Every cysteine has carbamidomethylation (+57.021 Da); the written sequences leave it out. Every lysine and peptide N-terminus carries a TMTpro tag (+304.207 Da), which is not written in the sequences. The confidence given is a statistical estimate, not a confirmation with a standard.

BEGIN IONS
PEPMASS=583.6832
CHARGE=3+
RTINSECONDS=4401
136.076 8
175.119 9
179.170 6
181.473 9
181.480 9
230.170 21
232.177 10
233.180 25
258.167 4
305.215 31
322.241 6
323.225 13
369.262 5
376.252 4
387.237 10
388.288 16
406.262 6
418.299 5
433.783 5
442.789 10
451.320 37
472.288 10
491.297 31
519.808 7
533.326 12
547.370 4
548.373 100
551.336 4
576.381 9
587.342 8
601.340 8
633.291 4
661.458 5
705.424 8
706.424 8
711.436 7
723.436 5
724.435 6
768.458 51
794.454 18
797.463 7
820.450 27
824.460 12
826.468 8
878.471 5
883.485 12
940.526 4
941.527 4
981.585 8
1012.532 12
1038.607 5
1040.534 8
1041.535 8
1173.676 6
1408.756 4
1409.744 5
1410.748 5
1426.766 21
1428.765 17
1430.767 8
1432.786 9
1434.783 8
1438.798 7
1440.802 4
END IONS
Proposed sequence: KEN[+0.9840]GYPK, firm, 99%
Modifications: deamidation on N3
Monoisotopic mass: 1748.0290 Da
Precursor mass error: -0.7 ppm
Matched intensity: 42%
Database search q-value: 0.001
Labelled peaks: 136.076 [imm Y], 305.215 [whole tag], 369.262 [b1^2], 433.783 [b2^2], 451.320 [y1], 491.297 [b3^2], 519.808 [b4^2], 548.373 [y2], 601.340 [b5^2], 711.436 [y3], 768.458 [y4], 883.485 [y5], 981.585 [b3], 1012.532 [y6], 1038.607 [b4]

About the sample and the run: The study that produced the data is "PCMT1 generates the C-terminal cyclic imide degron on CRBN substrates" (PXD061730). Species listed for the study: Homo sapiens and Mus musculus. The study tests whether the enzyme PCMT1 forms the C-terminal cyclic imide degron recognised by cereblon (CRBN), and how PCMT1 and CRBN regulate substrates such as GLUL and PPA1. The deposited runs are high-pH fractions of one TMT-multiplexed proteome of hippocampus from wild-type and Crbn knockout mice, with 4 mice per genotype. Sample conditions: run type: fraction series; material: hippocampus; tmt channels: wild type and Crbn knockout mice (4 each); fraction: 7. Proteins were digested with trypsin. For these measurements the instrument was Orbitrap Eclipse and fragmentation was done by HCD.